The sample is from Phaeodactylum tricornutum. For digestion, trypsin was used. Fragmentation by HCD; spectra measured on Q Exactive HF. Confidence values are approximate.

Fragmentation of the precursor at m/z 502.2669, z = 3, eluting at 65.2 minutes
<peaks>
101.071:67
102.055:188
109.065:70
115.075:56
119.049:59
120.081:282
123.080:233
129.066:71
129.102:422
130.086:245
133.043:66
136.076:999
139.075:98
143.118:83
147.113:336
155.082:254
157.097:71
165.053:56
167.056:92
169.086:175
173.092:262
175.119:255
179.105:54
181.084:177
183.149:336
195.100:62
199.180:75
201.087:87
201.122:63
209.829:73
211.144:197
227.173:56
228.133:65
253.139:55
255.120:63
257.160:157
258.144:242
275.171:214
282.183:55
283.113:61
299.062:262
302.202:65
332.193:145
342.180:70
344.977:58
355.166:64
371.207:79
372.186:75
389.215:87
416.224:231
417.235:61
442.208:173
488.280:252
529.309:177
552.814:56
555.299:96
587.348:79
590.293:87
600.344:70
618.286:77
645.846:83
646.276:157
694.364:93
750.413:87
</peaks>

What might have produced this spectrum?
AEPLAC(+57.02)IYVGVGQK [0.99]

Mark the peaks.
immonium Q 101.071
immonium E 102.055
y1-H2O 129.102
y1-NH3 130.086
immonium C(cam) 133.043
immonium Y 136.076
y1 147.113
a2 173.092
b2 201.087
y2-H2O 257.160
y2-NH3 258.144
y2 275.171
PLA internal 282.183
y3 332.193
PLAC(+57.02) internal 442.208
y5 488.280
PLAC(+57.02)I internal 555.299
y6 587.348
y7 750.413

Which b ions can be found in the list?
b2.

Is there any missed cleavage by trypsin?
Count: 0.

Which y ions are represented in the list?
y1, y2, y3, y5, y6 and y7.